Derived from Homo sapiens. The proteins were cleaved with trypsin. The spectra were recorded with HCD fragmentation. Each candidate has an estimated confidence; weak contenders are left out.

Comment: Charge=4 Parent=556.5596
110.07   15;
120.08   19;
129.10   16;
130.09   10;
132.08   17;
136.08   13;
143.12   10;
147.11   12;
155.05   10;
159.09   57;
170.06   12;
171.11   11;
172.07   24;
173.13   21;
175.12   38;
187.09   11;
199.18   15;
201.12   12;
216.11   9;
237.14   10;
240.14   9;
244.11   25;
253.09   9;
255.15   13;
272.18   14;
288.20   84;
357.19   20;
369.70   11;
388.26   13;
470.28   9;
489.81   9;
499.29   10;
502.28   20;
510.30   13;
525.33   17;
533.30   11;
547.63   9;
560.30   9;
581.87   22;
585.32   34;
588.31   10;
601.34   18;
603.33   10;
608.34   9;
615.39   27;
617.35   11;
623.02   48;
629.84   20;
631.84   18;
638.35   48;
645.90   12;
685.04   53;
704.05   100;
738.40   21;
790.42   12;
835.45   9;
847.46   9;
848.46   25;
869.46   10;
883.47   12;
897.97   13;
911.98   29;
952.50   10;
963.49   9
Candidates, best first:
  LGWILIHDRRDIFGNEIR [0.99]
Mods: none | Molecular formula: C101H159N31O26 | Calculated mass: 2222.2073 Da | Mass error: +0.9 ppm | Protein match: Tyrosine aminotransferase (TAT, P17735) | Organism: Homo sapiens | Neutral mass: 2222.209 Da
Identified fragments: Imm-H (110.07); Imm-F (120.08); a2 (143.12); Imm-W (159.09); b2 (171.11); internal GN (172.07); y1 (175.12); internal GW-28 (216.11); internal GW (244.11); internal HD (253.09); y2 (288.20); b3 (357.19); b4 (470.28); y13^3 (547.63); y9^2 (560.30); y14^3 (585.32); y5 (588.31); y15^3 (623.02); y10-17^2 (629.84); y10^2 (638.35); y16^3 (685.04); y17^3 (704.05); y7 (848.46); y8 (963.49)